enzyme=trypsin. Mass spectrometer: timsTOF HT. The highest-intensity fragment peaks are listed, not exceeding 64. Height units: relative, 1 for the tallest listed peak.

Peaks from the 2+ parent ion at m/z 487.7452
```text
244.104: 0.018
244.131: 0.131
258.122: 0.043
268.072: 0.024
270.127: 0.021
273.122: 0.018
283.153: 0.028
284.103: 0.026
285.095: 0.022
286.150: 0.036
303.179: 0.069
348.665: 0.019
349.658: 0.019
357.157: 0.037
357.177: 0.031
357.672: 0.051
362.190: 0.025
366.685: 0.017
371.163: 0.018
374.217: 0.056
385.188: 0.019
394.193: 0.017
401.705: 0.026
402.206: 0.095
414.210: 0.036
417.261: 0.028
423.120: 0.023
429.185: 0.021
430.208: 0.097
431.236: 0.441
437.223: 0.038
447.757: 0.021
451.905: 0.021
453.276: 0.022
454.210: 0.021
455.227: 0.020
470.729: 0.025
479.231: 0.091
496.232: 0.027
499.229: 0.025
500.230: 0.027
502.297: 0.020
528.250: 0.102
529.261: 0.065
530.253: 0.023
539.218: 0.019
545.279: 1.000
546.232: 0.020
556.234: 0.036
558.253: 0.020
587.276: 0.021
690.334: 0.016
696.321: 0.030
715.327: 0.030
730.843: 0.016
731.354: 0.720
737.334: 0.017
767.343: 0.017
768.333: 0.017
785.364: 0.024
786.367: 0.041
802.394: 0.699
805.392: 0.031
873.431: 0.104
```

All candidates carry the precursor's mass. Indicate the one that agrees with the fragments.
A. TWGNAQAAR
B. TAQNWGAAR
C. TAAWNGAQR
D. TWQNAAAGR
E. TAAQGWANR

C
Compare the matched b and y ions: 2 for A, 5 for B, 11 for C, 4 for D and 6 for E.

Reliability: 0.99
Peak identities: [(244.131, "b3"), (258.122, "int. AW"), (286.150, "y2-NH3"), (303.179, "y2"), (357.672, "y6-NH3++"), (374.217, "y3"), (401.705, "y7++"), (414.210, "y4-NH3"), (429.185, "int. AWNG"), (430.208, "b4"), (431.236, "y4"), (437.223, "y8++"), (479.231, "precursor-NH3++"), (528.250, "y5-NH3"), (545.279, "y5"), (731.354, "y6"), (785.364, "y7-NH3"), (802.394, "y7"), (873.431, "y8")]